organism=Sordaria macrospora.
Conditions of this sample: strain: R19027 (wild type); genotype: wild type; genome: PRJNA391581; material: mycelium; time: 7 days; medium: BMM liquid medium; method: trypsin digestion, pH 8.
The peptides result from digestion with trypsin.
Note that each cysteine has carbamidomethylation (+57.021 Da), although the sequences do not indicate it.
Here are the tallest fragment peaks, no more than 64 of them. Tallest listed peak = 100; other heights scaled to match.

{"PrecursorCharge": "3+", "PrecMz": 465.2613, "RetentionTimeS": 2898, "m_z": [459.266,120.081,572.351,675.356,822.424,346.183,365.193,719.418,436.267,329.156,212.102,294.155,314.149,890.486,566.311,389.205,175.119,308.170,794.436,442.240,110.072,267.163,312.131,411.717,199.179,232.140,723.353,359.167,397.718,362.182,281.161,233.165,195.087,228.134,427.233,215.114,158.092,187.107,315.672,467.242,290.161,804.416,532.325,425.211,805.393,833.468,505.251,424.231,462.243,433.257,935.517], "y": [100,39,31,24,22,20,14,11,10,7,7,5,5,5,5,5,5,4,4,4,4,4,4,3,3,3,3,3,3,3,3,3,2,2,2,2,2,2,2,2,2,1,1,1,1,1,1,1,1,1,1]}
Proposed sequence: GIHGVPNFIINGR
Assignment confidence: almost certain, 98%
Modifications: none; Formula: C63H100N20O16; Monoisotopic mass: 1392.7626 Da; Intensity explained: 81%; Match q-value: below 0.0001; Taxon: Sordaria macrospora; Precursor neutral mass: 1392.762 Da; Residues whose order the peaks leave open: G1-H3, V5-P6
Ions assigned: 175.12: y1 | 232.14: y2 | 346.18: y3 | 459.27: y4 | 572.35: y5 | 719.42: y6 | 833.47: y7 | 308.17: b3 | 365.19: b4 | 281.16: b6^2+ | 675.36: b7 | 822.42: b8 | 411.72: b8^2+ | 935.52: b9 | 158.09: y1-NH3 | 215.11: y2-NH3 | 329.16: y3-NH3 | 442.24: y4-NH3 | 290.16: b3-H2O | 804.42: b8-H2O | 805.39: b8-NH3 | 195.09: int(HG) | 212.10: int(PN) | 228.13: int(IN) | 294.16: int(HGV) | 110.07: Imm-H | 120.08: Imm-F